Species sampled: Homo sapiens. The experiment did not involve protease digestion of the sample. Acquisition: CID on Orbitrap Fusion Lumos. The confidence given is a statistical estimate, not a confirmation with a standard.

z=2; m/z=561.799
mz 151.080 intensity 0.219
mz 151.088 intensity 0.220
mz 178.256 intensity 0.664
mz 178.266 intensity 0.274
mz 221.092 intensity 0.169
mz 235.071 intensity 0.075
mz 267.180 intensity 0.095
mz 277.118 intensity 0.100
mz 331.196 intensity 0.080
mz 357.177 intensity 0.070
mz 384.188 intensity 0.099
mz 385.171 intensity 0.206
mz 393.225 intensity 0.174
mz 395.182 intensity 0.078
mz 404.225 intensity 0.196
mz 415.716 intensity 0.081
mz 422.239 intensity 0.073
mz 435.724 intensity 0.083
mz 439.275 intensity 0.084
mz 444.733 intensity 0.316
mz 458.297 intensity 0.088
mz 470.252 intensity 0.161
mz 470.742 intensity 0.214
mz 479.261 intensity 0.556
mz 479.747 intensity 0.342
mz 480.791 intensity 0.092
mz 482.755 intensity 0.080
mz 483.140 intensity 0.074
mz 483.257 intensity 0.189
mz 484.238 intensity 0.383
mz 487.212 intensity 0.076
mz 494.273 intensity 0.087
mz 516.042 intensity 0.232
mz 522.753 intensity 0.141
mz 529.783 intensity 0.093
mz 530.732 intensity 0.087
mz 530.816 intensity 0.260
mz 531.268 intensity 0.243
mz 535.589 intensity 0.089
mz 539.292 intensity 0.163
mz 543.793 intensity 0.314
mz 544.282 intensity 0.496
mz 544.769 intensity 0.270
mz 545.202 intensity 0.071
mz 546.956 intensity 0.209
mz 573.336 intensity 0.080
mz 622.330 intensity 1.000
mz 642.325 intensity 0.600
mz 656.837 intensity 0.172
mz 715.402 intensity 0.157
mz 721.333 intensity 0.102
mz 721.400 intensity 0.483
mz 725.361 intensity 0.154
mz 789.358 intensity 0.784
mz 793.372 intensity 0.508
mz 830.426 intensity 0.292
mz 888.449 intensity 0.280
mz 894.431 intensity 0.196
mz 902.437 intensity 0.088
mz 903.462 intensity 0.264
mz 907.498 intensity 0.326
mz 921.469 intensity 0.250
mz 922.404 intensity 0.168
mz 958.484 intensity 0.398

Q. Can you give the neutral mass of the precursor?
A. M = (m/z − 1.00728) × 2 = 1121.583 Da.

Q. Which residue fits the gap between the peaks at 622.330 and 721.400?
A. Spacing 99.070 -> valine (V), residue mass 99.068.

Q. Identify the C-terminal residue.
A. Phenylalanine (F).

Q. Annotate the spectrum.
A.
y3+	393.225
y4+	494.273
y6+	622.330
y7+	721.400
y9+	907.498
b10++	479.261
b4-H2O+	384.188
b4-NH3+	385.171
b5-H2O+	483.257
b5-NH3+	484.238
b10-H2O++	470.252
b10-NH3++	470.742

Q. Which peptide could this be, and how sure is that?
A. QSSVVAGTARF (confidence 0.99)

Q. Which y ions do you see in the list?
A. y3, y4, y6, y7 and y9.

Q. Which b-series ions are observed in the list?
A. b10.

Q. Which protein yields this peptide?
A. Neurogenic locus notch homolog protein 3 (NOTCH3, Q9UM47), residues 94 to 104.